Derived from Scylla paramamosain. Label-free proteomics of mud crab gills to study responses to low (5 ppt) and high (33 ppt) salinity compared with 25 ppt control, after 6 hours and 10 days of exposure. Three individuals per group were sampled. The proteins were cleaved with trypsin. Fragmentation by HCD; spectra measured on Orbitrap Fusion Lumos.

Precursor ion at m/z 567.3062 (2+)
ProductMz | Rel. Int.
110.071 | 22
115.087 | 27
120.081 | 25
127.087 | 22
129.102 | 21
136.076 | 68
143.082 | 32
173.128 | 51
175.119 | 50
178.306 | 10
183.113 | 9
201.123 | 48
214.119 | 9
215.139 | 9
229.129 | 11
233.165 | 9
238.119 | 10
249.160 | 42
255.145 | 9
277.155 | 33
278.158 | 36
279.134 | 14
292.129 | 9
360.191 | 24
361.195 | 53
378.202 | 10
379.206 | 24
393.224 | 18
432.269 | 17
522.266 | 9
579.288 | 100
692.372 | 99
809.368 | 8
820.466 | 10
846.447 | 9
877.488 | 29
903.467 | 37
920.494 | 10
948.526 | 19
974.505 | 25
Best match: AAAGK(+43.01)LGEFAR [85%]
Mods: carbamylation on K5
Elemental formula: C49H80N16O15
Intensity explained: 43%
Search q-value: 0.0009
Taxon: Scylla paramamosain
Precursor neutral mass: 1132.598 Da
Ions assigned:
175.119 y1
393.224 y3
522.266 y4
579.288 y5
692.372 y6
920.494 y8
143.082 b2
214.119 b3
229.129 y2-17
846.447 y7-17
903.467 y8-17
974.505 y9-17
115.087 a2
120.081 immonium F